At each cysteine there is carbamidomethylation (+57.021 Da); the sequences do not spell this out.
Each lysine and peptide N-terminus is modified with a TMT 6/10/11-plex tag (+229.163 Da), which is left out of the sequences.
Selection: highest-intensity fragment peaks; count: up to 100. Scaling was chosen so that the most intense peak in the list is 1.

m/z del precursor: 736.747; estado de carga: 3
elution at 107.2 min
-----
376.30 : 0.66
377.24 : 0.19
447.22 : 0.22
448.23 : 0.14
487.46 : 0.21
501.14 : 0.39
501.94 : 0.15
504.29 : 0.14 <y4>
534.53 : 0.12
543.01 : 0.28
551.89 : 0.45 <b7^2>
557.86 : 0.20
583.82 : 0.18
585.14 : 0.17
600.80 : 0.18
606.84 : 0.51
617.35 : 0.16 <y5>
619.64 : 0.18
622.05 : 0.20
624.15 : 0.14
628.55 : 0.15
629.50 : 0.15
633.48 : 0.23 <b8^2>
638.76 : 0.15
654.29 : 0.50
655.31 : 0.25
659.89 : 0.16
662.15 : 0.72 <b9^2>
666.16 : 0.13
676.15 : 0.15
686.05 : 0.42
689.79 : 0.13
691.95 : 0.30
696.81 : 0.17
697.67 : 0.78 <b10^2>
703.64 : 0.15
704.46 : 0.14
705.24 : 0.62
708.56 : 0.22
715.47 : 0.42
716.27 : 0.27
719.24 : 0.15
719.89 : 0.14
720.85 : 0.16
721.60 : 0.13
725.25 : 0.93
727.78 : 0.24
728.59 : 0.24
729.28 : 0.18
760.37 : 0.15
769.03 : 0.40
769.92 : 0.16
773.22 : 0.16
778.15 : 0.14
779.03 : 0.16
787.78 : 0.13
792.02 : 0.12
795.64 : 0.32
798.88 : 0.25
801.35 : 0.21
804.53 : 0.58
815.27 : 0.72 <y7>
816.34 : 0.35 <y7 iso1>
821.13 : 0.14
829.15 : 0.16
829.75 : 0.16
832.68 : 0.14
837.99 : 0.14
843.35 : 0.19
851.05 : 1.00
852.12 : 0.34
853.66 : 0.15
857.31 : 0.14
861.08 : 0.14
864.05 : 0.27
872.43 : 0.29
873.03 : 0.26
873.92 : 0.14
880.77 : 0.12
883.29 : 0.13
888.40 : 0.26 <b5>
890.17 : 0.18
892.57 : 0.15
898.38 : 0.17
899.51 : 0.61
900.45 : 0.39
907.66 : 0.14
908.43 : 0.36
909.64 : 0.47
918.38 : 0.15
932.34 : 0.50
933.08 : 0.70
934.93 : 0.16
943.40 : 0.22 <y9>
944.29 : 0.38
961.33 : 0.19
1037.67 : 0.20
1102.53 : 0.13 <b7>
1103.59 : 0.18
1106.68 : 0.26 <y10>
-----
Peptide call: RIEPYITYGAPTLESIR (confidence 0.90)
PTMs: only the fixed ones
Molecular formula: C98[13C]4H163N24[15N]O29
Monoisotopic mass: 2207.2153 Da
Matched intensity: 16%
Source protein: 60S ribosomal protein L7 (PAPYR_6524, A0ABQ8UI34)
Position in protein: 134-150
Observed mass: 2207.219 Da
Order taken from the database: R1-Y5, I6-T7, P11-T12, E14-R17

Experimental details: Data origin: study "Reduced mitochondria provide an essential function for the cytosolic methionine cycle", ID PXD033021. Taxon: Paratrimastix pyriformis. The sample: material: cells; tmt channels: differential centrifugation subcellular fractions (LOPIT). Peptides were generated by digestion with trypsin. Spectra from Orbitrap Fusion, fragmentation method CID. MS2 resolution: low (0.5 m/z tolerance).